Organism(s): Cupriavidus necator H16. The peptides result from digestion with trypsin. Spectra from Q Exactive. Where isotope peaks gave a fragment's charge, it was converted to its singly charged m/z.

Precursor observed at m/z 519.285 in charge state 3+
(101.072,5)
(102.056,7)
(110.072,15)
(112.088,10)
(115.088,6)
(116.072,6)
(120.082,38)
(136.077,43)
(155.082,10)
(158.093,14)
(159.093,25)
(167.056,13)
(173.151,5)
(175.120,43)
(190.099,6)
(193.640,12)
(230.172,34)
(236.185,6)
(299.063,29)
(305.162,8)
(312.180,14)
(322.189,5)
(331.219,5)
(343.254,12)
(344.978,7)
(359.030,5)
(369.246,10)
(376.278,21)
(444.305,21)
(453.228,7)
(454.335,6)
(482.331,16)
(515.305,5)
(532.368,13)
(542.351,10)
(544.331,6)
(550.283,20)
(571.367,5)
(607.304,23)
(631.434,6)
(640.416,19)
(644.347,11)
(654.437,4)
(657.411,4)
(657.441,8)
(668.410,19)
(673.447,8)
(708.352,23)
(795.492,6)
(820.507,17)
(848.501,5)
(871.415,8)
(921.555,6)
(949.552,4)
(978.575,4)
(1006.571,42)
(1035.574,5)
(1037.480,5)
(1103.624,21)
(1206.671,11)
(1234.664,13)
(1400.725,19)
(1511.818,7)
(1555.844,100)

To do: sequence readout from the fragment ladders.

Taking the precursor at m/z 519.285 with its charge of 3+, we get a neutral mass of 1554.833 Da.

y-ion ladder, read starting at the C-terminus, from H2O plus a proton (19.018):
y1 175.120: +156.102 = R
y2 322.189: +147.069 = F
y3 453.228: +131.039 = M
y4 550.283: +97.055 = P
y5 607.304: +57.021 = G
y6 708.352: +101.048 = T
y7 871.415: +163.063 = Y
Last y ion to whole peptide (MH+): 684.43 = a gap that this step does not resolve

b series, read from the N-terminus, starting from a proton (1.007):
b ion 848.501: +847.494 = a gap that this step does not resolve
b ion 949.552: +101.051 = T
b ion 1006.571: +57.019 = G
b ion 1103.624: +97.053 = P
b ion 1234.664: +131.040 = M
Last b ion to MH+ minus water: 303.17 = possibly F + R

That gives <684.43>YTGPMFR; these steps do not settle the rest.

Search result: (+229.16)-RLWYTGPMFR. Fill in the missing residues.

The gap of 684.43 is (+229.16)-RLW, calculated 684.427.
Calculated mass 1554.833 Da; observed 1554.833 Da.

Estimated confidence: near certain, 99%
What each peak is: immonium R-NH3 (112.09), immonium F (120.08), immonium Y (136.08), GP internal (155.08), y(1)-NH3 (158.09), immonium W (159.09), y(1) (175.12), b(1) 2+ (193.64), intact tag (230.17), y(2)-NH3 (305.16), y(2) (322.19), y(3) (453.23), b(2)-NH3 (482.33), y(4) (550.28), y(5) (607.30), a(3) (657.44), b(3)-NH3 (668.41), y(6) (708.35), a(4) (820.51), b(4) (848.50), y(7) (871.42), a(5) (921.56), b(5) (949.55), a(6) (978.58), b(6) (1006.57), b(7) (1103.62), a(8) (1206.67), b(8) (1234.66), p (1555.84)